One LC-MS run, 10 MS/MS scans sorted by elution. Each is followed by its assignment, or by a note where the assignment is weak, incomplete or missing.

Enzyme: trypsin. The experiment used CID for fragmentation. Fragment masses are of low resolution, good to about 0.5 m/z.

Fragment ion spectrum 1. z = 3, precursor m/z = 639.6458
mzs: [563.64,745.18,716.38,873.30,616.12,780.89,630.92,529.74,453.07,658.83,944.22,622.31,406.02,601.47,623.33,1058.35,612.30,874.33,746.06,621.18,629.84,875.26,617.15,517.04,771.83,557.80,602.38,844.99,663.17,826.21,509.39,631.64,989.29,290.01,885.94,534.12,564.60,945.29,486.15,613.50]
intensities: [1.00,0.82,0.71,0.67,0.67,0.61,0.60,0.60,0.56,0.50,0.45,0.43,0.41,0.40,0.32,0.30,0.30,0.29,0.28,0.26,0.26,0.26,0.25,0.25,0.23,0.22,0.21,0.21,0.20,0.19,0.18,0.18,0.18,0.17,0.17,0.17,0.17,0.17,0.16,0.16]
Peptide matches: {"LDKEN[Deamidated]AIDRAEQAEADK": "weak, 50%", "LDKEN[Deamidated]ALDRAEQAEADK": "weak, 50%"}
Observed mass: 1915.916 Da
Labelled peaks under the best match: y(9)++ (509.39), y(12)++ (658.83), y(13)++ (716.38), y(14)++ (780.89), y(15)++ (844.99), b(5)+ (601.47), b(16)++ (885.94), y(14)-H2O++ (771.83), b(4)+ or b(13)+++ (486.15), y(10)-H2O++ or y(15)-H2O+++ (557.80)

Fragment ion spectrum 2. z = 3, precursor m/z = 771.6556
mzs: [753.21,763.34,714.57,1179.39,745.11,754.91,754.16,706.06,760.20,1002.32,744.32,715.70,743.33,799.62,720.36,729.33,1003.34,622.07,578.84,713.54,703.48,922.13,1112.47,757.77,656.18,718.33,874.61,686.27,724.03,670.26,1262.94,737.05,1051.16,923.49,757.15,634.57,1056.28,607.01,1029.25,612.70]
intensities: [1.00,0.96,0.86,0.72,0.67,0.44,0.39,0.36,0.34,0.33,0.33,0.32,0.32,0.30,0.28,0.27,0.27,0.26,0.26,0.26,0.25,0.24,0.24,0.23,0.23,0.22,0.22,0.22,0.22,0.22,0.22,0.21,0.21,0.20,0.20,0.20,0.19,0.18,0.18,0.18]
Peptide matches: {"VQVTGHNMGC[Carbamidomethyl]QVSDNPC[Carbamidomethyl]GN[Deamidated]TH": "very weak, 30%", "another sequence or form": "moderate, 70%"}
Observed mass: 2311.945 Da
Labelled peaks: y(6)+ (686.27), y(9)+ (1002.32), y(13)++ (724.03), b(11)++ (607.01), b(12)++ (656.18), b(14)++ (757.77), b(19)++ (1029.25), b(7)-H2O+ (718.33), y(9)+ M+1 (1003.34)

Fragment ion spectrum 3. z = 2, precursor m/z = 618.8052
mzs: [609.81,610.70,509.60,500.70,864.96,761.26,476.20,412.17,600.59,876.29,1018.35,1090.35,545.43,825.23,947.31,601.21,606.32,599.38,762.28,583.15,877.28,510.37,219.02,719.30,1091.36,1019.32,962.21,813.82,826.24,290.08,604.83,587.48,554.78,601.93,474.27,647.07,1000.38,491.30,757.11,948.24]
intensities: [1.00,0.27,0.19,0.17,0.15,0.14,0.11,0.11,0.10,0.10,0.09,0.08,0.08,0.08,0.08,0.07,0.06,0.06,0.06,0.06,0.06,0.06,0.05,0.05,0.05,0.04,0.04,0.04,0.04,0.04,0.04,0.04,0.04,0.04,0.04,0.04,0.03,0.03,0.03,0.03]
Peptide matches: {"FAAADSFDHKK": "very strong, 99%"}
Molecular formula: C56H81N15O17 | Calculated monoisotopic mass: 1235.5935 Da | Precursor mass error: +1.9 ppm | Cleavages seen: 7 of 10 | Observed mass: 1235.596 Da
Labelled peaks: y(3)+ (412.17), y(6)+ (761.26), y(7)+ (876.29), y(8)+ (947.31), y(8)++ (474.27), y(9)+ (1018.35), y(9)++ (509.60), b(2)+ (219.02), b(3)+ (290.08), b(5)+ (476.20), b(8)+ (825.23), b(9)+ (962.21), b(10)+ (1090.35), y(9)-H2O+ (1000.38), y(9)-H2O++ (500.70), precursor-H2O++ (609.81), y(6)+ M+1 (762.28), b(8)+ M+1 (826.24), y(7)+ M+1 (877.28), y(8)+ M+1 (948.24), y(9)+ M+1 (1019.32), b(10)+ M+1 (1091.36)

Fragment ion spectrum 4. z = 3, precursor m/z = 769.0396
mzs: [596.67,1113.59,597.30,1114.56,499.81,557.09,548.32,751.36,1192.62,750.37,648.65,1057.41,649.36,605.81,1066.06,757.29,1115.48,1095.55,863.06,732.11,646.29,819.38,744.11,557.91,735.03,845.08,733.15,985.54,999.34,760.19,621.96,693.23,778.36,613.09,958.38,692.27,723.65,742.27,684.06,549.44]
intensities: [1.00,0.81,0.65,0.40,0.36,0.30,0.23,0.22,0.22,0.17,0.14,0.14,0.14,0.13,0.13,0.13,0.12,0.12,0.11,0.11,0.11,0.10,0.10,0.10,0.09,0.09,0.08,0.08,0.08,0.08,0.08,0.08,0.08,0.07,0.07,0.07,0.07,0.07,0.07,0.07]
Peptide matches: {"MVRPNQDGTLIASCSNDQTVR": "moderate, 80%", "another sequence or form": "very weak, 20%"}
Observed mass: 2304.097 Da
Labelled peaks: y(7)+ (819.38), y(11)++ (597.30), b(9)+ (999.34), b(10)++ (557.09), b(12)++ (648.65), b(14)++ (744.11), b(20)++ (1066.06), b(14)-H2O++ (735.03), b(15)-H2O++ (778.36)

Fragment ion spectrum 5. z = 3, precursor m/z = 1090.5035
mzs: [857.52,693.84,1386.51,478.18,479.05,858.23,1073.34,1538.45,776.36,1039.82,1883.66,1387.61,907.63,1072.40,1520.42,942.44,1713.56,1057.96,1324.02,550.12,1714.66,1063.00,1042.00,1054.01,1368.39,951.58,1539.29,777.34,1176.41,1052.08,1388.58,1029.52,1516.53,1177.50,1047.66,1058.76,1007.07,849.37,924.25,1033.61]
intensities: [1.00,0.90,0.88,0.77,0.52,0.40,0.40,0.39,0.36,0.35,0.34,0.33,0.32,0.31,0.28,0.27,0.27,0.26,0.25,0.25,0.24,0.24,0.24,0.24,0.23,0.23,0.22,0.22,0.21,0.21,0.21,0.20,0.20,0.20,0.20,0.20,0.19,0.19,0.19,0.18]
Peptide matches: {"RSNSVDTGPS[Phospho]SSLSTPTEPLSPTSSLGEERN": "very weak, 10%", "RSNSVDTGPSS[Phospho]SLSTPTEPLSPTSSLGEERN": "very weak, 10%", "RS[Phospho]NSVDTGPSSSLSTPTEPLSPTSSLGEERN": "very weak, 10%", "RSNS[Phospho]VDTGPSSSLSTPTEPLSPTSSLGEERN": "very weak, 10%", "another sequence or form": "weak, 60%"}
Observed mass: 3268.489 Da
Labelled peaks under the best match: y(11)+ (1176.41), y(13)+ (1386.51), y(13)++ (693.84), y(16)+ (1713.56), y(16)++ (857.52), y(17)++ (907.63), y(18)++ (951.58), b(13)+ (1368.39), b(18)+ (1883.66), b(20)++ (1047.66), y(10)-NH3+ (1072.40), b(21)-H3PO4++ (1042.00), b(30)-H3PO4++ (1520.42), b(18)++ or y(18)-H2O++ (942.44), precursor-H3PO4+++ (1057.96), y(11)+ M+1 (1177.50), y(13)+ M+1 (1387.61), y(16)+ M+1 (1714.66)

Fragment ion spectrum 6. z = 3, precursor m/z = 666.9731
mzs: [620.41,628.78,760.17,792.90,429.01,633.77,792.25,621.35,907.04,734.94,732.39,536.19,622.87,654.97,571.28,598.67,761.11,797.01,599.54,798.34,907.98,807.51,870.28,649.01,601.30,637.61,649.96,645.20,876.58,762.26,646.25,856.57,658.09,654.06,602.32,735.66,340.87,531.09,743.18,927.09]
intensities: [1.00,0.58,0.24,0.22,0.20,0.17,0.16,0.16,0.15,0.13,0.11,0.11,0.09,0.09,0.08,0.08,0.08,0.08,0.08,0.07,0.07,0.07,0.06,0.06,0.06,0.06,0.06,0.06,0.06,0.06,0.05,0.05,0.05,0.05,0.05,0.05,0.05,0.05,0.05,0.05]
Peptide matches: {"DGDKN[Deamidated]NDGRIDFDEFLK": "strong, 90%", "DGDKNN[Deamidated]DGRIDFDEFLK": "very weak, 5%"}
Molecular formula: C85H127N23O33 | Calculated monoisotopic mass: 1997.8967 Da | Precursor mass error: +0.4 ppm | Cleavages seen: 11 of 16 | Observed mass: 1997.897 Da
Labelled peaks under the best match: y(4)+ (536.19), y(6)+ (798.34), y(10)++ (620.41), y(12)++ (734.94), y(13)++ (792.25), y(14)++ (856.57), y(14)+++ (571.28), y(16)+++ (628.78), b(5)+ (531.09), b(6)+ (645.20), b(7)+ (760.17), b(11)++ (601.30), b(13)++ (732.39), b(14)++ (797.01), b(15)++ (870.28), b(16)++ (927.09), b(7)-NH3+ (743.18), b(7)+ M+1 (761.11)

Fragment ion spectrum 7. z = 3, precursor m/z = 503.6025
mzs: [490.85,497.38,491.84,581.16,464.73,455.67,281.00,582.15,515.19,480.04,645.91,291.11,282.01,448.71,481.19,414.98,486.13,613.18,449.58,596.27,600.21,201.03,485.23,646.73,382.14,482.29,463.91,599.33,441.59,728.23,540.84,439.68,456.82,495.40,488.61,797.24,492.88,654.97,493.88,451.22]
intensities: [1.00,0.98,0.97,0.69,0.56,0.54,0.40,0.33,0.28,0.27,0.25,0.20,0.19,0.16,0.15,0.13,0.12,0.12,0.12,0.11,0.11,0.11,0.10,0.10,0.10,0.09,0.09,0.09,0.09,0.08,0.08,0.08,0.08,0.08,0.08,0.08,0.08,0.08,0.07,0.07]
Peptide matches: {"LSVEALN[Deamidated]SLTGEFK": "moderate, 70%", "another sequence or form": "very weak, 30%"}
Observed mass: 1507.786 Da
Labelled peaks: y(4)+ (480.04), y(5)+ (581.16), y(5)++ (291.11), y(8)++ (448.71), y(10)++ (540.84), y(12)++ (654.97), b(2)+ (201.03), b(6)+ (613.18), b(7)+ (728.23), b(9)++ (464.73), b(10)++ (515.19), y(7)-H2O++ (382.14), y(8)-H2O++ (439.68), y(12)-H2O++ (645.91), b(8)-H2O+ (797.24), b(9)-H2O++ (455.67), b(12)-H2O++ (599.33), precursor-H2O+++ (497.38), y(5)+ M+1 (582.15)

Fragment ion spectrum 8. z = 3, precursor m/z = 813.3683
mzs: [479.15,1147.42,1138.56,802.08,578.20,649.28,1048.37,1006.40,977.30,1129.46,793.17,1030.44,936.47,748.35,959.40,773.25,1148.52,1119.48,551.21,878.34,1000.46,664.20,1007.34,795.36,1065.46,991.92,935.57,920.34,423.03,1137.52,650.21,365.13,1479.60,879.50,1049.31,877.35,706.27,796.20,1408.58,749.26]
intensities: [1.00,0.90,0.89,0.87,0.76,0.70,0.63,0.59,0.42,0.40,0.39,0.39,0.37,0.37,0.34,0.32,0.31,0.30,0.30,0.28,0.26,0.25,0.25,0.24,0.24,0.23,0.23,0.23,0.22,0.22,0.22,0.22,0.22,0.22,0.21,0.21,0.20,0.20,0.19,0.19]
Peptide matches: {"AGAEGSSNVFSM[Oxidation]FDQTQ[Deamidated]IQEFK": "moderate, 65%", "AGAEGSSNVFSM[Oxidation]FDQ[Deamidated]TQIQEFK": "very weak, 10%", "AGAEGSSNVFSM[Oxidation]FDQTQIQEFK via the M+1 peak": "very weak, 10%", "another sequence or form": "very weak, 15%"}
Observed mass: 2437.083 Da
Labelled peaks under the best match: y(3)+ (423.03), y(4)+ (551.21), y(5)+ (664.20), y(6)+ (793.17), y(9)+ (1137.52), b(9)+ (773.25), b(10)+ (920.34), b(12)++ (578.20), y(7)-NH3+ (877.35), y(9)-H2O+ (1119.48), b(18)-H2O++ (935.57)

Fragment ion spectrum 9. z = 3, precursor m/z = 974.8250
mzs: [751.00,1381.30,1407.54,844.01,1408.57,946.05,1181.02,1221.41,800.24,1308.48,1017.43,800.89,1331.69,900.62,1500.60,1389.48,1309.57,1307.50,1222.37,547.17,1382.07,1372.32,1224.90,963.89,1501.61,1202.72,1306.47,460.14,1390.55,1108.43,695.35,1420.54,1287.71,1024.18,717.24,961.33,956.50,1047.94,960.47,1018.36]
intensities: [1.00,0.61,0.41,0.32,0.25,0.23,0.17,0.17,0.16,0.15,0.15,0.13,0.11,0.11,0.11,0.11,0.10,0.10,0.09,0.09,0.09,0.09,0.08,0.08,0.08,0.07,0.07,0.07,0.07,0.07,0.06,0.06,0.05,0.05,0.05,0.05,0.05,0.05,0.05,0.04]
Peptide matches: {"GLYGIN[Deamidated]EDIFLSVPC[Carbamidomethyl]ILGQN[Deamidated]GISDVVK": "very weak, 35%", "GLYGINEDIFLSVPC[Carbamidomethyl]ILGQN[Deamidated]GISDVVK via the M+1 peak": "very weak, 15%", "GLYGIN[Deamidated]EDIFLSVPC[Carbamidomethyl]ILGQ[Deamidated]NGISDVVK": "very weak, 5%", "another sequence or form": "weak, 45%"}
Observed mass: 2921.453 Da
Labelled peaks under the best match: y(4)+ (460.14), y(5)+ (547.17), y(7)+ (717.24), y(9)+ (960.47), y(10)+ (1017.43), y(14)+ (1500.60), y(14)++ (751.00), y(15)++ (800.24), y(16)++ (844.01), y(17)++ (900.62), b(12)-NH3+ (1306.47), y(10)+ M+1 (1018.36)

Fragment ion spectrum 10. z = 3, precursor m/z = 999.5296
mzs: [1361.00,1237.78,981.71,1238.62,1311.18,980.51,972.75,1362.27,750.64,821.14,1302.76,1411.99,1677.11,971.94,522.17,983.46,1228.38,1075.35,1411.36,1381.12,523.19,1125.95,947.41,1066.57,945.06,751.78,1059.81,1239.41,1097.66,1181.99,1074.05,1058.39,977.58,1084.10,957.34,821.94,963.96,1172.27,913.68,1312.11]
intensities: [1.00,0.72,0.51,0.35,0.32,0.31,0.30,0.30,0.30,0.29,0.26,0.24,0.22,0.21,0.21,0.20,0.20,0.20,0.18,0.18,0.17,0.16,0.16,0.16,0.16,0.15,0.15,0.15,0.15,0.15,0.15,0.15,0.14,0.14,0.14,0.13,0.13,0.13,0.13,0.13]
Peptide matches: {"KLQPNLYVVAELFTGSEELDNIFVTR via the M+1 peak": "very weak, 25%", "another sequence or form": "moderate, 75%"}
Observed mass: 2995.567 Da (M+1 peak)
Labelled peaks: y(4)+ (522.17), y(8)+ (977.58), b(19)++ (1066.57), b(22)++ (1237.78), b(23)++ (1311.18), b(24)++ (1361.00), b(25)++ (1411.36), b(21)-H2O++ (1172.27)